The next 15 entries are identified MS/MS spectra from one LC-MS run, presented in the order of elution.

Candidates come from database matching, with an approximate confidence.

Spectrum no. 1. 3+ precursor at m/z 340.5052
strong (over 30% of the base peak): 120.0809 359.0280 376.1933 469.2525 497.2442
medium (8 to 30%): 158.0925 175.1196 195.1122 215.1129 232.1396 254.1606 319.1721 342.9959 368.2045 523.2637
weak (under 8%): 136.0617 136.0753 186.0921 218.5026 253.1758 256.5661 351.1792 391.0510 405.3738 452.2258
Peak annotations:
175.1196	y1 +R
232.1396	y2 +G
319.1721	y3 +S
376.1933	y4 +G
523.2637	y5 +F
254.1606	b2 +RP
368.2045	b3 +N
497.2442	b4 +E
158.0925	y1-NH3
215.1129	y2-NH3
351.1792	b3-NH3
469.2525	a4
120.0809	Imm-F
Proposed peptide: RPNEFGSGR - 99%
Elemental formula: C42H66N16O14; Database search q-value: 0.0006; Measured neutral mass: 1018.494 Da

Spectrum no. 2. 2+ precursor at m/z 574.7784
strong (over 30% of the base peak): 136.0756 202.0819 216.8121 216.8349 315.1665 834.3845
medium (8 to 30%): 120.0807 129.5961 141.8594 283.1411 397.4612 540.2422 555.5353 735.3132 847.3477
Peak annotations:
735.3132	y6
834.3845	y7 +V
202.0819	b2 +SN
315.1665	b3 +I
Proposed peptide: SNIVQGC[Carbamidomethyl]QSR - 90%
Elemental formula: C44H77N17O17S; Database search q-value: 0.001; Measured neutral mass: 1147.542 Da

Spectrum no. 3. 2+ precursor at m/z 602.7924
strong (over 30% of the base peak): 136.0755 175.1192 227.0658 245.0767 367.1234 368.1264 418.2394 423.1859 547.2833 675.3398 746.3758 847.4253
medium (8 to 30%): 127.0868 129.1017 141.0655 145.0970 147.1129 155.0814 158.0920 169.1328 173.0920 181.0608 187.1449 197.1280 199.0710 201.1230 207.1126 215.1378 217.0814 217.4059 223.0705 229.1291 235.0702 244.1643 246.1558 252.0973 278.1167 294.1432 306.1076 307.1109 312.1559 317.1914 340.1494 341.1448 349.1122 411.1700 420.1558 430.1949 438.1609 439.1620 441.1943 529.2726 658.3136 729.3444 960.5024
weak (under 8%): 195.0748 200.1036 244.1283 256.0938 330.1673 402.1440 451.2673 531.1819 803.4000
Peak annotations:
175.1192	y1 +R
246.1558	y2 +A
317.1914	y3 +A
418.2394	y4 +T
547.2833	y5 +E
675.3398	y6 +Q
746.3758	y7 +A
847.4253	y8 +T
960.5024	y9 +L
245.0767	b2 +ED
158.0920	y1-NH3
229.1291	y2-NH3
529.2726	y5-H2O
729.3444	y7-NH3
227.0658	b2-H2O
340.1494	b3-H2O
441.1943	b4-H2O
217.0814	a2
330.1673	a3
145.0970	internal-TA-CO
155.0814	internal-TA-H2O
173.0920	internal-TA
187.1449	internal-LT-CO
197.1280	internal-LT-H2O
200.1036	internal-AQ
215.1378	internal-LT
244.1283	internal-TAA
430.1949	internal-TAQE
Proposed peptide: EDLTAQETAAR - 99%
Elemental formula: C48H81N15O21; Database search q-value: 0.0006; Measured neutral mass: 1203.570 Da

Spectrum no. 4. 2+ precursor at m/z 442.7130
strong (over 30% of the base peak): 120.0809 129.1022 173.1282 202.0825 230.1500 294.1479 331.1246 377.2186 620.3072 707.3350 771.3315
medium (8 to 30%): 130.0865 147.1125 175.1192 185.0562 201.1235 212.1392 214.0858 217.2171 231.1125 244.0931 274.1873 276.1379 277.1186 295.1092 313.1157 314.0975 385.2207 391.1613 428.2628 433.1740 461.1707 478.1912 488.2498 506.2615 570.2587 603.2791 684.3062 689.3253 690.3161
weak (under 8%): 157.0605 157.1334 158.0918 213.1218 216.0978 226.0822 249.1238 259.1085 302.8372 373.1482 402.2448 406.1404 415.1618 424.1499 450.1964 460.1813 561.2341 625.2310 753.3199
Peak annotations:
147.1125	y1 +K
294.1479	y2 +M[Oxidation]
570.2587	y4 +EF
684.3062	y5 +N
771.3315	y6 +S
201.1235	b2 +IS
129.1022	y1-H2O
130.0865	y1-NH3
230.1500	y2-CH4SO
276.1379	y2-H2O
277.1186	y2-NH3
377.2186	y3-CH4SO
506.2615	y4-CH4SO
620.3072	y5-CH4SO
707.3350	y6-CH4SO
753.3199	y6-H2O
173.1282	a2
313.1157	internal-SNE-H2O
331.1246	internal-SNE
373.1482	internal-NEF-H2O
391.1613	internal-NEF
406.1404	internal-EFM[Oxidation]-H2O
424.1499	internal-EFM[Oxidation]
478.1912	internal-SNEF
120.0809	Imm-F
Proposed peptide: ISNEFM[Oxidation]K - 98%
Elemental formula: C38H61N9O13S; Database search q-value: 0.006; Measured neutral mass: 883.411 Da

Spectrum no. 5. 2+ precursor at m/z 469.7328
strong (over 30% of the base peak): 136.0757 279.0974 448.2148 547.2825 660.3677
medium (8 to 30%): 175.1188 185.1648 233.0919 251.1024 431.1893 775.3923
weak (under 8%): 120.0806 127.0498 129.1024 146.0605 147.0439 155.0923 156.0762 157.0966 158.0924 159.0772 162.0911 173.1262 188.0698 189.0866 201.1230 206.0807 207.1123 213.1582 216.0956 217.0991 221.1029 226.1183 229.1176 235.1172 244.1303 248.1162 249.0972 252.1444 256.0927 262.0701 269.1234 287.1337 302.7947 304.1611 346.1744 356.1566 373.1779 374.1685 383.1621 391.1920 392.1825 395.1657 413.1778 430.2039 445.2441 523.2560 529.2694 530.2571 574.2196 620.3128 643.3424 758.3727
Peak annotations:
175.1188	y1 +R
304.1611	y2 +E
391.1920	y3 +S
448.2148	y4 +G
547.2825	y5 +V
660.3677	y6 +L
775.3923	y7 +D
279.0974	b2 +YD
392.1825	b3 +L
158.0924	y1-NH3
287.1337	y2-NH3
430.2039	y4-H2O
431.1893	y4-NH3
216.0956	y4-NH3(2+)
529.2694	y5-H2O
643.3424	y6-NH3
758.3727	y7-NH3
374.1685	b3-H2O
530.2571	b5-H2O
251.1024	a2
129.1024	internal-VG-CO
157.0966	internal-VG
185.1648	internal-LV-CO
201.1230	internal-DL-CO
213.1582	internal-LV
226.1183	internal-VGS-H2O
229.1176	internal-DL
244.1303	internal-VGS
136.0757	Imm-Y
Proposed peptide: YDLVGSER - 99%
Elemental formula: C40H63N11O15; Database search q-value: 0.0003; Measured neutral mass: 937.451 Da

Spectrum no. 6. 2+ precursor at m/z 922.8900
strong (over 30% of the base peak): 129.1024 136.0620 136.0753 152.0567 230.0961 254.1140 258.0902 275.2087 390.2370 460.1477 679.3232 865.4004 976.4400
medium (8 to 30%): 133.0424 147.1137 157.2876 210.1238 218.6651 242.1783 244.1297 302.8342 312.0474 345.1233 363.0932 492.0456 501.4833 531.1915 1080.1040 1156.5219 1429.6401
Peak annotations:
147.1137	y1 +K
275.2087	y2 +K
390.2370	y3 +D
679.3232	y6 +SSD
865.4004	y7 +W
1156.5219	y9 +YQ
1429.6401	y12 +SDA
129.1024	y1-H2O
976.4400	y8-NH3
345.1233	internal-PC[Carbamidomethyl]S
460.1477	internal-PC[Carbamidomethyl]SD
531.1915	internal-PC[Carbamidomethyl]SDA
133.0424	Imm-C(cam)
136.0753	Imm-Y
Proposed peptide: GTPC[Carbamidomethyl]SDAYQWSSDDKK - 90%
Elemental formula: C77H113N21O30S; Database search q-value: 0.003; Measured neutral mass: 1843.765 Da

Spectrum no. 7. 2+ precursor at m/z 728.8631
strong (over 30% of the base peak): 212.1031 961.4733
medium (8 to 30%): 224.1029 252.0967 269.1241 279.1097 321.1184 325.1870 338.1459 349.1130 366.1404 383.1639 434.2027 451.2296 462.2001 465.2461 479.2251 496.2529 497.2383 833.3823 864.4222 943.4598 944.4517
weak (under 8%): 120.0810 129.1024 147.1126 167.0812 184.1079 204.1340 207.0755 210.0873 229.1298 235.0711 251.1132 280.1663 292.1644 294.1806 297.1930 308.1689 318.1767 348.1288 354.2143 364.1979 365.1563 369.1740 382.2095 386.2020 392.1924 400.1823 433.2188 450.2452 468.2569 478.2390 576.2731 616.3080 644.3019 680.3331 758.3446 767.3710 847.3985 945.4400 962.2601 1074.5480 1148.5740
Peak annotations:
147.1126	y1 +K
204.1340	y2 +G
318.1767	y3 +N
465.2461	y4 +F
680.3331	y6 +SQ
767.3710	y7 +S
961.4733	y9 +PP
1074.5480	y10 +L
269.1241	b3 +NGP
383.1639	b4 +N
496.2529	b5 +L
864.4222	b9
129.1024	y1-H2O
943.4598	y9-H2O
944.4517	y9-NH3
251.1132	b3-H2O
252.0967	b3-NH3
365.1563	b4-H2O
366.1404	b4-NH3
478.2390	b5-H2O
479.2251	b5-NH3
576.2731	b6-NH3
847.3985	b9-NH3
468.2569	a5
184.1079	internal-PN-CO
212.1031	internal-PN
325.1870	internal-PNL
369.1740	internal-PPSS
382.2095	internal-GPNL
400.1823	internal-PSSQ
497.2383	internal-PPSSQ
644.3019	internal-PPSSQF
120.0810	Imm-F
Proposed peptide: NGPNLPPSSQFNGK - 98%
Elemental formula: C63H97N19O21; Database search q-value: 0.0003; Measured neutral mass: 1455.712 Da

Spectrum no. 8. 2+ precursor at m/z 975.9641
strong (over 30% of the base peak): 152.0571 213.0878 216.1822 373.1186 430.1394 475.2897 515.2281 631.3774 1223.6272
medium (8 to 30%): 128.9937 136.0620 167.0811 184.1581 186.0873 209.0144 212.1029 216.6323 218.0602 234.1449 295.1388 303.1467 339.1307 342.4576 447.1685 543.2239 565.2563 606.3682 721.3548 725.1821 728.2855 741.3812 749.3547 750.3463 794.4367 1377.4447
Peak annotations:
234.1449	y2 +SK
475.2897	y4 +LQ
631.3774	y6 +GV
794.4367	y7 +Y
1223.6272	y12
186.0873	b2 +AN
373.1186	internal-PDC[Carbamidomethyl]
430.1394	internal-PDC[Carbamidomethyl]G
543.2239	internal-PDC[Carbamidomethyl]GI
Proposed peptide: ANPDC[Carbamidomethyl]GIPTGSSYGVLQSK - 90%
Elemental formula: C82H131N23O30S; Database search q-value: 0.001; Measured neutral mass: 1949.914 Da

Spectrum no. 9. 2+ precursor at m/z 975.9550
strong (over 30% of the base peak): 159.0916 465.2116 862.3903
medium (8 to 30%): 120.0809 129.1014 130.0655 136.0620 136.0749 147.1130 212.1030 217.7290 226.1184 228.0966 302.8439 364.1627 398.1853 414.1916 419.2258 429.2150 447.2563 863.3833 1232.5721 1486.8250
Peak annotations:
147.1130	y1 +K
364.1627	y3 +C[Carbamidomethyl]G
465.2116	y4 +T
862.3903	y7 +PNW
1232.5721	y11
129.1014	y1-H2O
226.1184	b3-H2O
212.1030	internal-PN
398.1853	internal-PNW
159.0916	Imm-W
Proposed peptide: GSVTSWTAGELPNWTC[Carbamidomethyl]GK - 90%
Elemental formula: C85H127N23O28S; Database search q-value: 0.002; Measured neutral mass: 1949.895 Da

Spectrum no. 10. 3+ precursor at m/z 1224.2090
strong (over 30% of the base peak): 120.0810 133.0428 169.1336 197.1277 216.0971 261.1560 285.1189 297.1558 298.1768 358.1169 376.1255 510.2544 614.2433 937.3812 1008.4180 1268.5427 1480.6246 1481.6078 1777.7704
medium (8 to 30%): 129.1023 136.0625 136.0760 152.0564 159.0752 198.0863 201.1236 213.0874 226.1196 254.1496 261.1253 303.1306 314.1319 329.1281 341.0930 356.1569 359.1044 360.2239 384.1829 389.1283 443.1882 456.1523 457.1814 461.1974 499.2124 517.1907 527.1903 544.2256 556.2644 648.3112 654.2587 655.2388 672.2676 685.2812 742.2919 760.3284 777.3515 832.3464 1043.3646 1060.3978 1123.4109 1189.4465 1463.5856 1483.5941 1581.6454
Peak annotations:
261.1560	y2 +NK
360.2239	y3 +V
648.3112	y5 +C[Carbamidomethyl]Q
777.3515	y6 +E
937.3812	y7 +C[Carbamidomethyl]
1008.4180	y8 +A
1268.5427	y10 +PY
1480.6246	y12 +PD
1581.6454	y13 +T
1777.7704	y15 +PV
216.0971	b2 +QS
376.1255	b3 +C[Carbamidomethyl]
544.2256	b5 +PA
672.2676	b6 +Q
1060.3978	b10
129.1023	y1-H2O
760.3284	y6-NH3
1463.5856	y12-NH3
832.3464	y14-NH3(2+)
198.0863	b2-H2O
358.1169	b3-H2O
359.1044	b3-NH3
456.1523	b4-NH3
527.1903	b5-NH3
654.2587	b6-H2O
655.2388	b6-NH3
742.2919	b7-NH3
1043.3646	b10-NH3
1189.4465	b11-H2O
159.0752	internal-SA
169.1336	internal-PV-CO
197.1277	internal-PV
201.1236	internal-IS
213.0874	internal-PD
285.1189	internal-SNT-H2O
297.1558	internal-PAQ
298.1768	internal-PVT
303.1306	internal-SNT
314.1319	internal-TPD
329.1281	internal-C[Carbamidomethyl]PA
389.1283	internal-SDDA
457.1814	internal-C[Carbamidomethyl]PAQ
499.2124	internal-PAQSD
510.2544	internal-PVTPD
614.2433	internal-PAQSDD
120.0810	Imm-F
133.0428	Imm-C(cam)
136.0760	Imm-Y
Proposed peptide: QSC[Carbamidomethyl]PAQSDDAFISASNTLPVTPDPYAC[Carbamidomethyl]EC[Carbamidomethyl]QVNK - 90%
Elemental formula: C153H236N42O57S3; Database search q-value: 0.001; Measured neutral mass: 3669.605 Da

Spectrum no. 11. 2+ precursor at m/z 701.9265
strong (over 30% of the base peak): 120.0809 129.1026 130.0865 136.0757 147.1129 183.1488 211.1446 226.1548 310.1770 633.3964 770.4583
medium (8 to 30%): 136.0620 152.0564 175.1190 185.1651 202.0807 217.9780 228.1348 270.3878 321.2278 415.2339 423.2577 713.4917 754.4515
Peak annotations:
147.1129	y1 +K
310.1770	y2 +Y
423.2577	y3 +L
633.3964	y5 +PL
226.1548	b2 +KP
770.4583	b7
129.1026	y1-H2O
130.0865	y1-NH3
321.2278	b3-H2O
183.1488	internal-PL-CO
211.1446	internal-PL
228.1348	internal-IN
415.2339	internal-PLGF
120.0809	Imm-F
136.0757	Imm-Y
Proposed peptide: KPLGFINPLLYK - 90%
Elemental formula: C70H111N15O15; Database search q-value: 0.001; Measured neutral mass: 1401.838 Da

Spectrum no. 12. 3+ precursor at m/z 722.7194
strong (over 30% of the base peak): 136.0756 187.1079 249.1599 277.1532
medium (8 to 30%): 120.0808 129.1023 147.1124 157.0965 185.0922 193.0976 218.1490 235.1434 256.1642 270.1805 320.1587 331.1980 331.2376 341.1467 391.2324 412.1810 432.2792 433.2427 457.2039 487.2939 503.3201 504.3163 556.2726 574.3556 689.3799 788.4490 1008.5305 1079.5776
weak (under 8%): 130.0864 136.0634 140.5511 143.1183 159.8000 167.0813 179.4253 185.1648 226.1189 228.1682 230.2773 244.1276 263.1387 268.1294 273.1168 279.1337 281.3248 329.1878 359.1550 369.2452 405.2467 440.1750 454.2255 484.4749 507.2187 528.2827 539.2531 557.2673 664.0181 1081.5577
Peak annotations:
147.1124	y1 +K
218.1490	y2 +A
331.2376	y3 +L
432.2792	y4 +T
503.3201	y5 +A
574.3556	y6 +A
689.3799	y7 +D
788.4490	y8 +V
1008.5305	y10 +GY
1079.5776	y11 +A
277.1532	b2 +LY
433.2427	b4 +VG
129.1023	y1-H2O
130.0864	y1-NH3
249.1599	a2
405.2467	a4
157.0965	internal-VG
167.0813	internal-PS-H2O
185.0922	internal-PS
226.1189	internal-AAT-H2O
235.1434	internal-YV-CO
244.1276	internal-AAT
256.1642	internal-VGV
263.1387	internal-YV
273.1168	internal-TGN
320.1587	internal-YVG
359.1550	internal-DAAT
457.2039	internal-PSTGN
556.2726	internal-PSTGNV
136.0756	Imm-Y
Proposed peptide: LYVGVPSTGNVAGYVDAATLAK - 99%
Elemental formula: C98H156N24O31; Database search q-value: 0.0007; Measured neutral mass: 2165.136 Da

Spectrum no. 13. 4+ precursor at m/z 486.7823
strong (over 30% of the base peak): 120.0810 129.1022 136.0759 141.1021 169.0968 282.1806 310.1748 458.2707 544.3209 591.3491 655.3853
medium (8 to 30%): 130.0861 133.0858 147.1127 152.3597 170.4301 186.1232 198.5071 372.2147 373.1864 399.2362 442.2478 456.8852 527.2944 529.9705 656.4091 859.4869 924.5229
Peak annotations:
147.1127	y1 +K
310.1748	y2 +Y
591.3491	y5 +PAL
399.2362	b3 +RLE
527.2944	b5 +AG
655.3853	b6 +K
129.1022	y1-H2O
130.0861	y1-NH3
282.1806	internal-PAL
120.0810	Imm-F
136.0759	Imm-Y
Proposed peptide: RLEAGKPALGFVNPALYK - 90%
Elemental formula: C91H146N24O23; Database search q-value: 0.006; Measured neutral mass: 1943.100 Da

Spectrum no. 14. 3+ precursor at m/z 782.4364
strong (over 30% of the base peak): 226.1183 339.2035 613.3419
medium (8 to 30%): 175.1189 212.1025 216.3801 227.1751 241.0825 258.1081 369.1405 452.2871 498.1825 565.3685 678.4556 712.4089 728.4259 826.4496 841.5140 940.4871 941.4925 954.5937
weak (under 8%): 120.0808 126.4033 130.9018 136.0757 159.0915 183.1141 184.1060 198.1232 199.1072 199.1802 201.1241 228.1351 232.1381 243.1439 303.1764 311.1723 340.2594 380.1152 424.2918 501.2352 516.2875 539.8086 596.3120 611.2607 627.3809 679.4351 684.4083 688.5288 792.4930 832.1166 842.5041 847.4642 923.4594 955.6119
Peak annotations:
175.1189	y1 +R
303.1764	y2 +Q
516.2875	y4 +NV
613.3419	y5 +P
712.4089	y6 +V
826.4496	y7 +N
940.4871	y8 +N
228.1351	b3 +AGV
792.4930	b8
596.3120	y5-NH3
923.4594	y8-NH3
311.1723	internal-NVP
339.2035	internal-PQI
340.2594	internal-ILL
452.2871	internal-PQIL
565.3685	internal-PQILL
678.4556	internal-PQILLI
941.4925	y8+i
Proposed peptide: AGVPQILLILSDGQNNVPNVQR - 90%
Elemental formula: C102H173N31O32; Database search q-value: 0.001; Measured neutral mass: 2344.287 Da

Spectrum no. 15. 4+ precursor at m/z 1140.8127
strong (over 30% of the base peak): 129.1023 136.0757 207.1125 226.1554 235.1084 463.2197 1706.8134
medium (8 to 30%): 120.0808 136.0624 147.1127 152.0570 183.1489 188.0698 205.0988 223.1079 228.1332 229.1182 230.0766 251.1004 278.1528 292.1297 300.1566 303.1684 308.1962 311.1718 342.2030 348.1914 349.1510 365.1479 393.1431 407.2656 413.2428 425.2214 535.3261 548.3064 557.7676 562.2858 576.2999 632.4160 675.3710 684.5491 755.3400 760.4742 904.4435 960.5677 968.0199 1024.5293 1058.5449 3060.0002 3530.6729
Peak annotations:
147.1127	y1 +K
278.1528	y2 +M
425.2214	y3 +F
755.3400	y6 +SNE
1024.5293	y8 +RI
235.1084	b2 +YA
348.1914	b3 +L
463.2197	b4 +D
576.2999	b5 +L
675.3710	b6 +V
904.4435	b8 +ND
129.1023	y1-H2O
207.1125	a2
548.3064	a5
223.1079	internal-SY-CO
226.1554	internal-PK
228.1332	internal-VQ
229.1182	internal-LD
230.0766	internal-ND
251.1004	internal-SY
292.1297	internal-QY
300.1566	internal-ALD
308.1962	internal-PPL
342.2030	internal-LDL
349.1510	internal-YGQ
393.1431	internal-YGGD
407.2656	internal-PPLV
535.3261	internal-PPLVQ
632.4160	internal-PKPPLV
120.0808	Imm-F
136.0757	Imm-Y
Proposed peptide: YALDLVNDPKPPLVQSISYGQYGGDYPIEEVDRISNEFMK - 90%
Elemental formula: C206H311N49O66S; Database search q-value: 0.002; Measured neutral mass: 4559.222 Da

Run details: Species in the dataset: Lodderomyces parapsilosis and Planoprotostelium fungivorum. The study examines how the fungivorous amoeba Protostelium aurantium kills the pathogenic yeast Candida parapsilosis. Intracellular vesicles (cytoplasmic granules) of amoebae fed on C. parapsilosis were isolated, acid-extracted and analysed by proteomics to identify fungolytic vesicular proteins. Sample details: material: amoeba trophozoite cytoplasmic granules; medium: 2 mM phosphate buffer with Candida parapsilosis as food; extract: 2% acetic acid extract of membrane pellet, 10 kDa concentrated. Protease: trypsin. Spectrometer: Q Exactive HF.